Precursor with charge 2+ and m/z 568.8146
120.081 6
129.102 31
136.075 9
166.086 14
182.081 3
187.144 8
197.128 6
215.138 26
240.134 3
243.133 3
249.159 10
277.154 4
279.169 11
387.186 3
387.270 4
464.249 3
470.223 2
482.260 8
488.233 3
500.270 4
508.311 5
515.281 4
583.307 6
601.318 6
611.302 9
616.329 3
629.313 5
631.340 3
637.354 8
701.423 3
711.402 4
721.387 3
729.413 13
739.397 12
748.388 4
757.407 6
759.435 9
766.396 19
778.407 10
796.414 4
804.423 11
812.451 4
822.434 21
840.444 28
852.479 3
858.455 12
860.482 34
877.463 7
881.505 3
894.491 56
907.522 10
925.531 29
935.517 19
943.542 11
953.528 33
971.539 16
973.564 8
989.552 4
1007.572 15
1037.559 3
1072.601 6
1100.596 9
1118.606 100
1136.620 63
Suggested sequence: ELKEEKTLF
Match confidence: 0.99
Modifications: none
Elemental formula: C52H85N11O17
Theoretical neutral mass: 1135.6125 Da
Share of listed intensity explained: 51%
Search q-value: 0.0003
Order taken from the database: none
Marked peaks:
- y1, 166.086
- y2, 279.169
- y4, 508.311
- y5, 637.354
- y6, 766.396
- y7, 894.491
- y8, 1007.572
- b2, 243.133
- b4, 500.270
- b5, 629.313
- b6, 757.407
- b7, 858.455
- b8, 971.539
- y6-18, 748.388
- y7-17, 877.463
- b4-18, 482.260
- b5-18, 611.302
- b6-18, 739.397
- b7-18, 840.444
- b8-18, 953.528
- a2, 215.138
- a5, 601.318
- a6, 729.413
- a8, 943.542
- prec, 1136.620
- KEE internal, 387.186
- EEKT internal, 488.233
- KEEK internal, 515.281
- Imm-F, 120.081

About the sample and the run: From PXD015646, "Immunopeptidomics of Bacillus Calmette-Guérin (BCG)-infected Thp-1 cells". These are peptides measured without any protease digest. Spectra were acquired on Orbitrap Fusion Lumos.